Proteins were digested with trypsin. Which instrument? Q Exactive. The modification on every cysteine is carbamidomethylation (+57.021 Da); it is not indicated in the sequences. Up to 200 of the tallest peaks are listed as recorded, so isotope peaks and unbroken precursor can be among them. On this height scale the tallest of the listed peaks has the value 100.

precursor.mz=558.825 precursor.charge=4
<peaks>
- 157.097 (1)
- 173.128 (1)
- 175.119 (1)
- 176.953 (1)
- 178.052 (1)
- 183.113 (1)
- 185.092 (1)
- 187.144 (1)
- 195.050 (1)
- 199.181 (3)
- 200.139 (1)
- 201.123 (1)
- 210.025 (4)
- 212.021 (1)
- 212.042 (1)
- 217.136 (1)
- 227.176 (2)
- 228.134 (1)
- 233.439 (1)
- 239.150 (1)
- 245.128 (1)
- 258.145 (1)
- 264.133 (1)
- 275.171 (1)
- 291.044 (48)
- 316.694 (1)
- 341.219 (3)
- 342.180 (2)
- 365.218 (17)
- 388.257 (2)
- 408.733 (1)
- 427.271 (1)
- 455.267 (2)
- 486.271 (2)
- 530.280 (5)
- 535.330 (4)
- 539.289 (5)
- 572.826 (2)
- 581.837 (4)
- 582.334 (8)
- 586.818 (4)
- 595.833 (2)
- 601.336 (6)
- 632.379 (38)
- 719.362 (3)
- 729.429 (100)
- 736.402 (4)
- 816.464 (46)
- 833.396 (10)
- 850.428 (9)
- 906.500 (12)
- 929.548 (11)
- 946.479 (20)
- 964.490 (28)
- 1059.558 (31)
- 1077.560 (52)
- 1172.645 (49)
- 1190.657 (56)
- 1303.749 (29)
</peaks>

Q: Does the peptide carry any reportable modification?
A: No, there is none to report.

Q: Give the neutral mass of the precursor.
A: 2231.271 Da = 4 × (m/z − 1.00728).

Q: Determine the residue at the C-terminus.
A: That is lysine (K).

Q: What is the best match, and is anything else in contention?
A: ILNINPHTSSLIISPPFIQK [99%]

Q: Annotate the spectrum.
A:
729.429 y6
1190.657 b11
1077.560 b10
1172.645 b11-H2O
816.464 y7
632.379 y5
1059.558 b10-H2O
1303.749 b12
365.218 y6²⁺
929.548 y8
539.289 b10²⁺
530.280 b10-H2O²⁺
535.330 y4
199.181 a2
341.219 b3
227.176 b2
455.267 internal-PPFI
486.271 internal-PFIQ
595.833 b11²⁺
342.180 internal-NIN
388.257 y3
316.694 y5²⁺
275.171 y2
408.733 y7²⁺
245.128 internal-PF
258.145 y2-NH3
228.134 internal-LN
157.097 internal-SP-CO
185.092 internal-SP
217.136 internal-PF-CO
183.113 internal-SL-H2O
200.139 internal-LN-CO
173.128 internal-SL-CO
201.123 internal-SL